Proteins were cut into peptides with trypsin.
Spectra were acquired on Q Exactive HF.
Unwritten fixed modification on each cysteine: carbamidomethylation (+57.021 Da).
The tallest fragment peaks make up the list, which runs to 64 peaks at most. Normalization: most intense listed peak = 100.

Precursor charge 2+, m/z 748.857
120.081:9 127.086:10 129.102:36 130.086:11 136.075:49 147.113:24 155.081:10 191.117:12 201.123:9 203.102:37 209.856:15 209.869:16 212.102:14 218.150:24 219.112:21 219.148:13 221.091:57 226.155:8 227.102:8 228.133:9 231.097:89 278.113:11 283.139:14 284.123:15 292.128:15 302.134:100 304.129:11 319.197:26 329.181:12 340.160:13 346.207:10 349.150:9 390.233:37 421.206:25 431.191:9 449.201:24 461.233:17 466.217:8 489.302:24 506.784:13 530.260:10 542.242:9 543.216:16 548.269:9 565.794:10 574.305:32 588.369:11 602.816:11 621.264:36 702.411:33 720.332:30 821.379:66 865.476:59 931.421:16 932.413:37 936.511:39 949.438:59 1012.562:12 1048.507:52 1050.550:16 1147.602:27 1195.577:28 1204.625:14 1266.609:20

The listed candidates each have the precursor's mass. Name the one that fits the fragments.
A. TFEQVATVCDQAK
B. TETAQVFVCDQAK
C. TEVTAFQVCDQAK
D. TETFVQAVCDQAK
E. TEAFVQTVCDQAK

Option: E; peptide: TEAFVQTVCDQAK. How many b and y ions does each candidate match? 7 for A, 8 for B, 8 for C, 8 for D and 15 for E.

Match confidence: very high, 99%
Matched peaks: b3+ 302.134; b2+ 231.097; y7+ 821.379; y8+ 949.438; y9+ 1048.507; y8-NH3+ 932.413; a2+ 203.102; y5+ 621.264; y1-H2O+ 129.102; y6+ 720.332; y10+ 1195.577; a4+ 421.206; b4+ 449.201; y1+ 147.113; y2+ 218.150; int AF 219.112; y11+ 1266.609; y4+ 461.233; y8-H2O+ 931.421; b3-H2O+ 284.123; int AF-CO 191.117; y3-NH3+ 329.181; y1-NH3+ 130.086; b5-H2O+ 530.260; y3+ 346.207; b5+ 548.269; b4-H2O+ 431.191; y2-NH3+ 201.123; Imm-F 120.081; int VQ 228.133; y8-H2O++ 466.217